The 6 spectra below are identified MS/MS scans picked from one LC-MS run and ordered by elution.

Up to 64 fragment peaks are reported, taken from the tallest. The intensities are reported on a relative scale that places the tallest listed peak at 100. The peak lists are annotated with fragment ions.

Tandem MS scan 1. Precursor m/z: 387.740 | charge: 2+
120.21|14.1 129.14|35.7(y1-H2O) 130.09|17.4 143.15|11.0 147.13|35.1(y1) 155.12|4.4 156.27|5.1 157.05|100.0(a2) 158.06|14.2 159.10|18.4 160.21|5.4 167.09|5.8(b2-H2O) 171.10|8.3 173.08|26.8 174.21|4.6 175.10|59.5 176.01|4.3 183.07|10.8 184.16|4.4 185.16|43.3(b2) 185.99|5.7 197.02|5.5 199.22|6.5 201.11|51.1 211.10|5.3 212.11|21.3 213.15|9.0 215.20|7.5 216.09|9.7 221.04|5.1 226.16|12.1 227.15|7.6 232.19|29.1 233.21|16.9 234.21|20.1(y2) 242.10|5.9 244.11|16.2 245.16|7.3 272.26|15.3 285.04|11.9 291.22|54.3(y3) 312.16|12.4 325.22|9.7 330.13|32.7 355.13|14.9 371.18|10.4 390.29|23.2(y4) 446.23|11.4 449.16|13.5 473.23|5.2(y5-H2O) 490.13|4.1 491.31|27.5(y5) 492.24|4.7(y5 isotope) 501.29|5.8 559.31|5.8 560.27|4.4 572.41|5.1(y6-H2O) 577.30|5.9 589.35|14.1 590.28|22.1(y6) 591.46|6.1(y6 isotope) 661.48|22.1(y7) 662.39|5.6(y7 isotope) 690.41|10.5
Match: IAVTVGSK - 0.99
Modified residues: none | Bonds covered: 7 of 7 | Neutral mass: 773.465 Da

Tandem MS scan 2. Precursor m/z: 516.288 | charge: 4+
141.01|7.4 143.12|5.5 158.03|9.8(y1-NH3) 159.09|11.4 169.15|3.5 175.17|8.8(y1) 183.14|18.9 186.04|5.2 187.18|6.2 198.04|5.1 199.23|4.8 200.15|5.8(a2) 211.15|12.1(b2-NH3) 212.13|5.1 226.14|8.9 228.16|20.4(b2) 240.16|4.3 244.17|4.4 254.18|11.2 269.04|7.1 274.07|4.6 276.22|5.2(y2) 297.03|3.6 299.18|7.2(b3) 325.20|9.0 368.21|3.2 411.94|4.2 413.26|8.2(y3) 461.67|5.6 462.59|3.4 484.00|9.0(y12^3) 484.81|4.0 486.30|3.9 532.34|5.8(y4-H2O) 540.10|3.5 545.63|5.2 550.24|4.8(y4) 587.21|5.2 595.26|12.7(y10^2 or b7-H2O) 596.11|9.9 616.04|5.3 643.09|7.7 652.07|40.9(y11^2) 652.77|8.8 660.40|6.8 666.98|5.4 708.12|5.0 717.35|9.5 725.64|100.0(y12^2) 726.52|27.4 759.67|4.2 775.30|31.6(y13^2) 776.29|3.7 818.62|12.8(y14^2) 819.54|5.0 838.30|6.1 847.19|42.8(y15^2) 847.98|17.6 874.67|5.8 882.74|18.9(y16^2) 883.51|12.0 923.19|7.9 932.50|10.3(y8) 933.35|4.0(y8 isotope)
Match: LNAAGSVFLTRPTLAHHTR - 0.99
Modified residues: none | Bonds covered: 12 of 18 | Neutral mass: 2061.123 Da

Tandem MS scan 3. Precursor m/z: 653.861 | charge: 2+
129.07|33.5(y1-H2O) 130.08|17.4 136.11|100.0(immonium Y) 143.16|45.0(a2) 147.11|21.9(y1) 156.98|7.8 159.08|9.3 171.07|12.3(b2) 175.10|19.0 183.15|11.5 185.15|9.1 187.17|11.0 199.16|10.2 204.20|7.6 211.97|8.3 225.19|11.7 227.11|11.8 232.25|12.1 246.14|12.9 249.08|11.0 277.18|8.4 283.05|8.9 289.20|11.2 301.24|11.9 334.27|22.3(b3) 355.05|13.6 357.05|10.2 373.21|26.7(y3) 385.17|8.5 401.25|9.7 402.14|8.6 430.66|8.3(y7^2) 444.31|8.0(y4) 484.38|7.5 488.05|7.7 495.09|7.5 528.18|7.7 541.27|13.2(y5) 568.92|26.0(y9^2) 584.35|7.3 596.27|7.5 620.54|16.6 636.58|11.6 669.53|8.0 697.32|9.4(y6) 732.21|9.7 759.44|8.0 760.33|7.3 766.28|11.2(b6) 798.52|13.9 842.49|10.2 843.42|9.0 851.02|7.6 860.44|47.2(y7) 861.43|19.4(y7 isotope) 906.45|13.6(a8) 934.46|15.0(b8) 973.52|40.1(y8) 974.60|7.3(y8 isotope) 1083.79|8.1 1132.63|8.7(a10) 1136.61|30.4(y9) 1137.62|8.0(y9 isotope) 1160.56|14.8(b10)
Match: GLYLYRPAPEK - 0.99
Modified residues: none | Bonds covered: 8 of 10 | From protein: Pyruvate dehydrogenase E1 component (aceE, A0R0B0) | Protein positions: 747-757 | Species: Mycolicibacterium smegmatis | Neutral mass: 1305.707 Da

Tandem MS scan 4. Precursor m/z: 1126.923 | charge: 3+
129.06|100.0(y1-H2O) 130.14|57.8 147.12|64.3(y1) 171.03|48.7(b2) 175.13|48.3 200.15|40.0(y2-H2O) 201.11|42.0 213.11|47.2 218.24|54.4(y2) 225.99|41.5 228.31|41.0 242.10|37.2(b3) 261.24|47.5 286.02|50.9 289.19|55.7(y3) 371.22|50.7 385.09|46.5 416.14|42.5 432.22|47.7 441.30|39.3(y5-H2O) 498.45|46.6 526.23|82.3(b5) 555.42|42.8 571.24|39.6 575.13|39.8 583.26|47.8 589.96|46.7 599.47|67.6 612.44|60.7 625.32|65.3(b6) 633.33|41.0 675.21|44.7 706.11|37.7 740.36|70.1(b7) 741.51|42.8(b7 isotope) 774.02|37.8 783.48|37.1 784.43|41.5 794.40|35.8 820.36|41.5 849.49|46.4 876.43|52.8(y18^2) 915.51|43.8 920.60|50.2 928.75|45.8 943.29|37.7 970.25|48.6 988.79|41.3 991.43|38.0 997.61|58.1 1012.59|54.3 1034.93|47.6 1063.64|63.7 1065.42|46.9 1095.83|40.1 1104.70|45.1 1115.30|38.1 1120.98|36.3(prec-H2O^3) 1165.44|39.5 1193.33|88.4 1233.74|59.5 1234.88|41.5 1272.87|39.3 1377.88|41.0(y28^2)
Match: IGAFHVDTLSSLDGVDGLVVADERPDAVAAVAAK - 0.90
Modified residues: none | Bonds covered: 9 of 33 | From protein: Myo-inositol 2-dehydrogenase (MSMEI_4532, I7GCM4) | Protein positions: 12-45 | Species: Mycolicibacterium smegmatis | Neutral mass: 3377.747 Da

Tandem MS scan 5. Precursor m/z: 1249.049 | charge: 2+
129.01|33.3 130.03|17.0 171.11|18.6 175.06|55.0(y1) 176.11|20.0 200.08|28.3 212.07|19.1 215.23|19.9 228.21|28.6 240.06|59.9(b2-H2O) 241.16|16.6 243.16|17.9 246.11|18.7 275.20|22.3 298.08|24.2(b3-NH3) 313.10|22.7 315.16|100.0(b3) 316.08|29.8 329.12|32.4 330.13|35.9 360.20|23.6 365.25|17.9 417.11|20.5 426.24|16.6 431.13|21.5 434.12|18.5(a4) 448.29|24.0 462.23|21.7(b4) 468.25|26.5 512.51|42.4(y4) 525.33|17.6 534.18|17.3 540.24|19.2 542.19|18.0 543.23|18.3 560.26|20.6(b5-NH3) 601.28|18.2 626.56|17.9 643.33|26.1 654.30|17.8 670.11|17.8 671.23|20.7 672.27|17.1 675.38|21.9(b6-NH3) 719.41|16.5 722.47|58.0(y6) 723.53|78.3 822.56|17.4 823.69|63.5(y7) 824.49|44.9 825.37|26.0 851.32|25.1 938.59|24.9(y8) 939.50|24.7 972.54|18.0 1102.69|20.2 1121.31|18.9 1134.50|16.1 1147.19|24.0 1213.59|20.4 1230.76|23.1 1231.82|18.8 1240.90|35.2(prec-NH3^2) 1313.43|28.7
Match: [+42.0106]-SQGFDDEFGGADQYDTPLSHLR - 0.90
Modified residues: acetylation on the N-terminus | Bonds covered: 7 of 21 | From protein: Cell division control protein Cdc48 (MSMEG_0858, A0QQS4) | Protein positions: 2-23 | Species: Mycolicibacterium smegmatis | Neutral mass: 2496.083 Da

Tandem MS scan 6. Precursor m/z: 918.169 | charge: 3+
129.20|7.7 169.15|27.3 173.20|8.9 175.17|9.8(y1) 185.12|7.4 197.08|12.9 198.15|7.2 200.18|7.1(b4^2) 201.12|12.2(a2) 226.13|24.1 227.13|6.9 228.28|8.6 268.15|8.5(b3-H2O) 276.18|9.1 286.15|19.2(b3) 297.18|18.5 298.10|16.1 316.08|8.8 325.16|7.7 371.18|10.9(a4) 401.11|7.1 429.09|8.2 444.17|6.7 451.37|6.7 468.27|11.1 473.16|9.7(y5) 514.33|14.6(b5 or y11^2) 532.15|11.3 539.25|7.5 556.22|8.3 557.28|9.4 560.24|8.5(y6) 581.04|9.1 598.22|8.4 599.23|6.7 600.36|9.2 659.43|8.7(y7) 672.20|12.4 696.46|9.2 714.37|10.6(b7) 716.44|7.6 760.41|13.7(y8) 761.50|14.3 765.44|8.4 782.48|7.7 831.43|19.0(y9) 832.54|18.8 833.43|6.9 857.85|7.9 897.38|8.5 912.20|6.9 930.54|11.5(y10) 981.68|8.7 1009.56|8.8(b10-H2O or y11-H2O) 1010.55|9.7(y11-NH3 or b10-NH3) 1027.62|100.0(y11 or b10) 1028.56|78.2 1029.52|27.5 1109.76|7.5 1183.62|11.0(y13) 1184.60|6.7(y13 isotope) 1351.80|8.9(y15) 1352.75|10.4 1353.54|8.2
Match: LDGLDSLLSIVQM[+15.9949]PAGVPVATVSIGGAR - 0.90
Modified residues: oxidation on M13 | Bonds covered: 12 of 27 | From protein: N5-carboxyaminoimidazole ribonucleotide mutase (purE, I7G6I4) | Protein positions: 95-122 | Species: Mycolicibacterium smegmatis | Neutral mass: 2751.485 Da

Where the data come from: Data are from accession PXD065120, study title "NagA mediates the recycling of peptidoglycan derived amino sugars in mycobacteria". Derived from Mycolicibacterium smegmatis. Cells grown in 7H9 to OD600 0.8, lysed by lysozyme, bead-beating and sonication; proteins run briefly on SDS-PAGE, in-gel trypsin digestion; nanoLC on Orbitrap Fusion, HCD, label-free. The protein sample was treated with trypsin for digestion. Instrument used: Orbitrap Fusion. Fragment tolerance: 0.5 m/z.